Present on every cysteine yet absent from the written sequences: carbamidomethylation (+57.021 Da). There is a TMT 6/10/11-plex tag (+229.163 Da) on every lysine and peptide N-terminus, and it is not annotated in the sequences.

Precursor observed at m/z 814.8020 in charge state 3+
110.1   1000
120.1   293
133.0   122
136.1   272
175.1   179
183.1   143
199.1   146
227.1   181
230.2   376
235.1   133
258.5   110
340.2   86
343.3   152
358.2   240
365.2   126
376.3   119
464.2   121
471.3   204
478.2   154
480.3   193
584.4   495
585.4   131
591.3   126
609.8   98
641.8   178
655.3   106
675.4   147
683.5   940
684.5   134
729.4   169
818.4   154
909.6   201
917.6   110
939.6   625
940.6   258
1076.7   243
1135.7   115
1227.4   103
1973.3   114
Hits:
  QILVPELCAIHPIPASLWR (confidence 0.99)
PTMs: only the fixed ones
Elemental formula: C111[13C]4H185N28[15N]O27S
Explained intensity: 58%
Bonds covered: 9 of 18
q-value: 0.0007
Protein match: Endoribonuclease Dicer (Dicer1, Q8R418)
Residues: 1031-1049
Organism: Mus musculus
Neutral mass: 2441.384 Da
Stretches of unproven order: P5-E6, L7-I10, P12-I13, P14-W18
Fragment annotation: 110.1 (immonium H); 683.5 (b4); 939.6 (y8); 584.4 (b3); 940.6 (y8 13C); 1076.7 (y9); 358.2 (b1); 471.3 (b2); 909.6 (b6); 175.1 (y1); 729.4 (y6); 343.3 (y2-H2O); 684.5 (b4 13C); 585.4 (b3 13C); 365.2 (y6^2+)

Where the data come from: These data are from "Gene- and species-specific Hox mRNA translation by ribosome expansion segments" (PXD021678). The material is from Mus musculus. Recorded for this sample: strain: FVB; material: embryo lysate; time: embryonic day 11.5; extract: 4xS1m aptamer RNA pulldown, RNase A eluate. Protease used: trypsin. Instrument and fragmentation method: LTQ Orbitrap Elite, HCD. Fragment m/z values are accurate only to about 0.5.